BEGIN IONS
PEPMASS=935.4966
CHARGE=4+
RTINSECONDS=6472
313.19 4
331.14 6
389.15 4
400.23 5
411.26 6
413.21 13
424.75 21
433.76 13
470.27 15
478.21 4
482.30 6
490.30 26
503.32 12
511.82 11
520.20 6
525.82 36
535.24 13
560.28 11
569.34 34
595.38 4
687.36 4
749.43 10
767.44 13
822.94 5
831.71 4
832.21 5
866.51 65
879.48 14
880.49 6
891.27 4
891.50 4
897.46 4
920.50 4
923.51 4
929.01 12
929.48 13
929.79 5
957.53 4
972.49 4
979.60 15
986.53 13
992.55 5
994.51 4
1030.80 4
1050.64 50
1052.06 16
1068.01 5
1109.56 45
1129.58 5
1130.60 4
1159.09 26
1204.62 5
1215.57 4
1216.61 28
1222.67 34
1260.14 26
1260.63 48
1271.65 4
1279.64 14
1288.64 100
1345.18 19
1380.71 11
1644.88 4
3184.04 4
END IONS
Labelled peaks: 413.21 = y_3 | 560.28 = y_4 | 957.53 = y_8 | 1129.58 = y_10 | 1644.88 = y_15 | 822.94 = y_15^2 | 879.48 = y_16^2 | 929.01 = y_17^2 | 986.53 = y_18^2 | 1052.06 = y_19^2 | 1109.56 = y_20^2 | 1159.09 = y_21^2 | 1216.61 = y_22^2 | 1260.14 = y_23^2 | 1288.64 = y_24^2 | 1345.18 = y_25^2 | 1380.71 = y_26^2 | 470.27 = b_4 | 569.34 = b_5 | 767.44 = b_7 | 866.51 = b_8 | 433.76 = b_8^2 | 979.60 = b_9 | 490.30 = b_9^2 | 1050.64 = b_10 | 525.82 = b_10^2 | 920.50 = y_17-NH3^2 | 1279.64 = y_24-H2O^2 | 749.43 = b_7-H2O | 424.75 = b_8-H2O^2 | 313.19 = int NVV | 411.26 = int PTVL | 482.30 = int PTVLA
Top hit: KQNVVPTVLALGSDVDMDVLTTLSLGDRAAVFHEK (99%)
Formula: C164H272N44O53S | Theoretical neutral mass: 3737.9662 Da | Share of listed intensity explained: 74% | Protein: Collagen alpha-2(VI) chain (COL6A2, P12110) | Protein positions: 966-1000 | Protein's organism: Homo sapiens | Neutral mass: 3737.957 Da

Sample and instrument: In terms of species, the sample is from Homo sapiens. Sample conditions: material: lung tissue; clinical group: adjacent non-malignant lung tissue; method: nanoLC-MS/MS, Q Exactive Plus, data-dependent, label-free. The digest was prepared with trypsin. Tandem mass spectra were obtained by HCD.